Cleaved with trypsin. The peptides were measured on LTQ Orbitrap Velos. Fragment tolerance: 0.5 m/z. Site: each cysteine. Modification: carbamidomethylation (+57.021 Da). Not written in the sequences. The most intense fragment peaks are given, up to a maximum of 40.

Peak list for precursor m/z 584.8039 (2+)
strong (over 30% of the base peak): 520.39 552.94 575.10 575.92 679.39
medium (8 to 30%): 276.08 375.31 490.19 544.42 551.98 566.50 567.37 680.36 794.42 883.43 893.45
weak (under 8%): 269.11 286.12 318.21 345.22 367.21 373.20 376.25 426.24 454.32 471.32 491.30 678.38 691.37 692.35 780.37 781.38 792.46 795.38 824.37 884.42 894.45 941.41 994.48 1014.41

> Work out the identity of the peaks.
318.21 = y2 | 454.32 = y3 | 679.39 = y5 | 794.42 = y6 | 893.45 = y7 | 276.08 = b2 | 375.31 = b3 | 490.19 = b4 | 426.24 = b7(2+) | 1014.41 = b8 | 575.92 = p-H2O(2+) | 491.30 = b4 isotope | 680.36 = y5 isotope | 795.38 = y6 isotope | 894.45 = y7 isotope

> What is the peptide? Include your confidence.
M(+15.99)QVDPQK(+8.01)YK(+8.01)
Match confidence: 0.99

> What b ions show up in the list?
b2, b3, b4, b7 and b8.

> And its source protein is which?
Solute carrier family 25 member 3 (SLC25A3, Q00325), residues 93 to 101.